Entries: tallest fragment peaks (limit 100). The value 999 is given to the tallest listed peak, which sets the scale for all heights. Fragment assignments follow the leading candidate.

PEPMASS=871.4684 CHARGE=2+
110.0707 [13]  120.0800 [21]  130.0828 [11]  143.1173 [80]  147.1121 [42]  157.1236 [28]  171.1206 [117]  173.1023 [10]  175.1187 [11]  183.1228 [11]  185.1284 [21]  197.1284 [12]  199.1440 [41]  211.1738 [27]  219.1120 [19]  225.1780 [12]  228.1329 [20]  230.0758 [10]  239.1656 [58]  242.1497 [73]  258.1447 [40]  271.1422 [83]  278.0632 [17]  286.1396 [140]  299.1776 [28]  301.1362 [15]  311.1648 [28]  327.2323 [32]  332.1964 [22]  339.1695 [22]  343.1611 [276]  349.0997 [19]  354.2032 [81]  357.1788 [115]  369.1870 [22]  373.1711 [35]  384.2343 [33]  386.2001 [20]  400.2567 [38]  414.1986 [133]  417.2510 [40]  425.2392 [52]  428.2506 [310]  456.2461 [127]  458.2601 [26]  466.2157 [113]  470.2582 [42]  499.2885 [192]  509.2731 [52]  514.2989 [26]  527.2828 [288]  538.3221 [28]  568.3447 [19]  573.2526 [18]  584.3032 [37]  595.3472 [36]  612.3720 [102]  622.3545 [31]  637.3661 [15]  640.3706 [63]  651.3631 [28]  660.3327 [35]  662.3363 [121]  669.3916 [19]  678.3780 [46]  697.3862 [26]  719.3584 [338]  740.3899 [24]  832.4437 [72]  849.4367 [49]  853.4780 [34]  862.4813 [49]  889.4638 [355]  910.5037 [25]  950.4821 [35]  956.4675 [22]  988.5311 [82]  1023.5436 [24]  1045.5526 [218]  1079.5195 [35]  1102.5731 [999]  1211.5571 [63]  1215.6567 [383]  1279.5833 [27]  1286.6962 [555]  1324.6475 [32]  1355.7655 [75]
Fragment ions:
147.1121  y1 +K
466.2157  y4 +GC[+45.9877]I
662.3363  y6 +PV
719.3584  y7 +G
832.4437  y8 +I
889.4638  y9 +G
988.5311  y10 +V
1045.5526  y11 +G
1102.5731  y12 +G
1215.6567  y13 +I
1286.6962  y14 +A
286.1396  b3 +GLD
343.1611  b4 +G
456.2461  b5 +I
527.2828  b6 +A
640.3706  b7 +I
697.3862  b8 +G
853.4780  b10 +GV
910.5037  b11 +G
509.2731  b6-H2O
622.3545  b7-H2O
143.1173  a2
258.1447  a3
428.2506  a5
499.2885  a6
612.3720  a7
669.3916  a8
185.1284  IA internal
197.1284  PV internal
228.1329  IGG internal
242.1497  GIA internal
271.1422  GGVG internal
357.1788  DGIA internal
Peptide candidates: {"GLDGIAIGGVGIGPVGC[+45.9877]IK": "99%"}
Modifications: methylthio (MMTS) blocking on C17
Theoretical neutral mass: 1740.9266 Da
Intensity explained: 75%
Bonds covered: 13 of 18
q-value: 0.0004
Taxon: Heligmosomoides polygyrus
Order taken from the database: G1-D3, P14-V15, G16-I18
Probably co-isolated: VVFALMETPLDYDVK, 2+, precursor 870.45. Ions: b2 199.1440, b4 417.2510, y7 849.4367, y8 950.4821, y9 1079.5195

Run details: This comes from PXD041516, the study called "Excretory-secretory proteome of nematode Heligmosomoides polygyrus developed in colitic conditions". The sample under study is from Heligmosomoides polygyrus bakeri. The study compares the excretory-secretory proteins of Heligmosomoides polygyrus bakeri fourth-stage larvae, males and females, that developed in mice with dextran sulphate sodium-induced colitis or in untreated control mice. Larvae were collected six days after infection, cultured by sex, and their secreted proteins identified by LC-MS/MS. Experimental condition: material: excretory-secretory products; time: L4 stage (6 days post infection). For digestion, trypsin was used. Data were collected on LTQ Orbitrap Elite.